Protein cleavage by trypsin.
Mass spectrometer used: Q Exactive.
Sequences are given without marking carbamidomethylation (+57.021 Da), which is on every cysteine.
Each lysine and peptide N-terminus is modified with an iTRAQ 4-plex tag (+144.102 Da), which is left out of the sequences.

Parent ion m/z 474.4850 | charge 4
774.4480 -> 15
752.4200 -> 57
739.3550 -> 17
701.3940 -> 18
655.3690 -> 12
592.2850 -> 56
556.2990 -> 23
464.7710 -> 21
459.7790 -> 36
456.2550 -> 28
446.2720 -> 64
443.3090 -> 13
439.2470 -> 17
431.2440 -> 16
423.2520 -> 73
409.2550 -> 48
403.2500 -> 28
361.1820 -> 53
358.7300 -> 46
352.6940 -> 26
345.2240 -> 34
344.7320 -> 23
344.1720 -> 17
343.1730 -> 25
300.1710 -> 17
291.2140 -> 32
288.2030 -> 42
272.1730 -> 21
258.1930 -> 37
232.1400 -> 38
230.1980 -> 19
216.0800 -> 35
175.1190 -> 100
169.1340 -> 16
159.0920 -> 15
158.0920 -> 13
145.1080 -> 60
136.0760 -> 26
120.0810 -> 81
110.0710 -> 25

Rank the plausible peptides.
* QGFDFLCMPVFHPR	almost certain

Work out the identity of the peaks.
y1 = 175.1190, y2 = 272.1730, y4 = 556.2990, y5 = 655.3690, y6 = 752.4200, b4 = 592.2850, b5 = 739.3550, y1-NH3 = 158.0920, imm. H = 110.0710, imm. F = 120.0810, tag ion = 145.1080

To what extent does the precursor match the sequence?
-1.6 ppm, based on a calculated m/z of 474.4858.

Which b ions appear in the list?
b4 and b5.

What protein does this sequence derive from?
Protein arginine N-methyltransferase 5 (Prmt5, Q8CIG8), residues 36 to 49.